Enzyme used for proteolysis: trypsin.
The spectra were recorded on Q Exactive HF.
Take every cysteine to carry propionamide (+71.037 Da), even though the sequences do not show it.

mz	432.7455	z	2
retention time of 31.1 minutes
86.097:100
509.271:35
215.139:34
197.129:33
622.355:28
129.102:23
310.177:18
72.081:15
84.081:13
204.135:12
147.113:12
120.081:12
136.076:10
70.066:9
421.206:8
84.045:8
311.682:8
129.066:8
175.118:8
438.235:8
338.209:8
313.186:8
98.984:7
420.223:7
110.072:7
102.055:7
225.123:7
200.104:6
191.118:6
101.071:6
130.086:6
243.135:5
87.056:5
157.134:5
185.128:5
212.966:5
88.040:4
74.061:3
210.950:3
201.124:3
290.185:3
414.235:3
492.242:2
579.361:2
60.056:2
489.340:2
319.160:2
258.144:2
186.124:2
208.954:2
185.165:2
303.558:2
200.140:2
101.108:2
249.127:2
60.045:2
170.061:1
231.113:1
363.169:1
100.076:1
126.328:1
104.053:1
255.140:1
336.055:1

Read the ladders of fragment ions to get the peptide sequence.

With m/z 432.7455 and charge 2+, the precursor has a neutral mass of 863.476 Da.

y-ion ladder, read starting at the C-terminus, from H2O plus a proton (19.018):
y1 147.113: +128.095 = K
y2 310.177: +163.064 = Y
y3 438.235: +128.058 = Q
y4 509.271: +71.036 = A
y5 622.355: +113.084 = L/I
Going from the last y ion to the whole peptide (MH+): 242.13 = a gap that could be E + L/I, or K + N

Putting the steps together: [242.13 Da]LAQYK. This is not a full sequence. Any L could be I.

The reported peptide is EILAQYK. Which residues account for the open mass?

EI weighs 242.127, for the gap of 242.13.
Peptide mass: 863.475 Da (calculated).

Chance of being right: 99%
Peaks accounted for:
- 84.045: imm(E-H2O)
- 84.081: imm(K-NH3)
- 86.097: imm(L/I)
- 101.071: imm(Q)
- 101.108: imm(K)
- 102.055: a1+
- 129.102: y1-H2O+
- 130.086: y1-NH3+
- 136.076: imm(Y)
- 147.113: y1+
- 157.134: int. LA-CO
- 185.128: int. LA
- 200.104: int. AQ
- 215.139: a2+
- 225.123: b2-H2O+
- 243.135: b2+
- 255.140: y4++
- 310.177: y2+
- 311.682: y5++
- 313.186: int. LAQ
- 338.209: b3-H2O+
- 363.169: int. AQY
- 420.223: y3-H2O+
- 421.206: y3-NH3+
- 438.235: y3+
- 492.242: y4-NH3+
- 509.271: y4+
- 622.355: y5+